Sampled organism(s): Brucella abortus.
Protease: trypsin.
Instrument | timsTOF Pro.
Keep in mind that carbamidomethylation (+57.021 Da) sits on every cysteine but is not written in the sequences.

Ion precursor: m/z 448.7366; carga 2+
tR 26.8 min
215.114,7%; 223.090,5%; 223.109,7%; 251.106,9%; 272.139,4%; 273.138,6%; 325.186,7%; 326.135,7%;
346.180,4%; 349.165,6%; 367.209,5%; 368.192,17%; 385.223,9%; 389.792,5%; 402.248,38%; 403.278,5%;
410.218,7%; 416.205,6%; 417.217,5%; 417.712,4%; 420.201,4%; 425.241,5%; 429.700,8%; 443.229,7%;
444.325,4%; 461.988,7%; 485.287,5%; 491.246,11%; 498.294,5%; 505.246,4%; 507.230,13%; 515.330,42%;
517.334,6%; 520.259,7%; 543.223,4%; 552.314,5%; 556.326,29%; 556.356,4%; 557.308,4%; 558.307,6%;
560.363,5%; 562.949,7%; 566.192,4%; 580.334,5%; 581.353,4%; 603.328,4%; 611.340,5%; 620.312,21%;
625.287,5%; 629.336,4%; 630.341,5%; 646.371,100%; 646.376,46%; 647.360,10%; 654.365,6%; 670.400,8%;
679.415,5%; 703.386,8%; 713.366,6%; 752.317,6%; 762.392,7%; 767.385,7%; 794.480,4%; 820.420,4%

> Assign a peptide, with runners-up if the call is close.
1) SYMILNR (0.90)

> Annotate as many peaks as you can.
223.109 (a2+) | 251.106 (b2+) | 272.139 (y2-NH3+) | 385.223 (y3-NH3+) | 402.248 (y3+) | 498.294 (y4-NH3+) | 515.330 (y4+) | 629.336 (y5-NH3+) | 646.371 (y5+)

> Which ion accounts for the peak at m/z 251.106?
Identity of m/z 251.106: b2+ - the first 2 residues (SY), charge 1+.

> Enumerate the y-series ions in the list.
y3, y4 and y5.